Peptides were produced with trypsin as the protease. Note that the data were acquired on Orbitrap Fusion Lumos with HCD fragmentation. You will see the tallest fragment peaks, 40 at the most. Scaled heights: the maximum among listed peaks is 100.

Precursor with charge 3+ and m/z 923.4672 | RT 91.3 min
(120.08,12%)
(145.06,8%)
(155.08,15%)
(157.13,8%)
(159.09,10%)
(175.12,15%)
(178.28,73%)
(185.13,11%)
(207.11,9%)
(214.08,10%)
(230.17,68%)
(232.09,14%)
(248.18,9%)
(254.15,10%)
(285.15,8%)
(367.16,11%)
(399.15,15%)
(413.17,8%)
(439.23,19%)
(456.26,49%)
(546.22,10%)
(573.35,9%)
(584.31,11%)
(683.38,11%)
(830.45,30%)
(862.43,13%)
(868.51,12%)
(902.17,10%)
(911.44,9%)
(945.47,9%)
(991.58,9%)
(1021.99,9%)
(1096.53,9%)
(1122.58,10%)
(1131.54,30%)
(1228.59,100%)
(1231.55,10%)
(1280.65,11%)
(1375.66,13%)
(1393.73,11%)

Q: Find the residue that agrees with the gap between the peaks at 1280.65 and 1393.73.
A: The spacing of 113.08 matches leucine or isoleucine (L/I), whose residue mass is 113.08.

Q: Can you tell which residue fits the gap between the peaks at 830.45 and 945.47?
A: The separation is 115.02, consistent with aspartate (D) at residue mass 115.03.

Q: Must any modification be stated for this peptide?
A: Yes, the peptide is modified: a TMT 6/10/11-plex tag on K7 and carbamidomethylation on C8.

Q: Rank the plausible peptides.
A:
* IASFSQK(+229.16)C(+57.02)ELFPGEDFVQPPSR, probability 0.99

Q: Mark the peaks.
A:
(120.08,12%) immonium F
(145.06,8%) n/a
(155.08,15%) int PG
(157.13,8%) a2
(159.09,10%) n/a
(175.12,15%) y1
(178.28,73%) n/a
(185.13,11%) b2
(207.11,9%) n/a
(214.08,10%) n/a
(230.17,68%) intact tag
(232.09,14%) n/a
(248.18,9%) n/a
(254.15,10%) b3-H2O
(285.15,8%) n/a
(367.16,11%) n/a
(399.15,15%) int PGED
(413.17,8%) n/a
(439.23,19%) y4-NH3
(456.26,49%) y4
(546.22,10%) int PGEDF
(573.35,9%) int SQK(+229.16)
(584.31,11%) y5
(683.38,11%) y6
(830.45,30%) y7
(862.43,13%) n/a
(868.51,12%) n/a
(902.17,10%) n/a
(911.44,9%) n/a
(945.47,9%) y8
(991.58,9%) b7
(1021.99,9%) n/a
(1096.53,9%) n/a
(1122.58,10%) n/a
(1131.54,30%) y10
(1228.59,100%) y11
(1231.55,10%) n/a
(1280.65,11%) b9
(1375.66,13%) y12
(1393.73,11%) b10

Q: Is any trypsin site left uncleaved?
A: 1, namely after K7.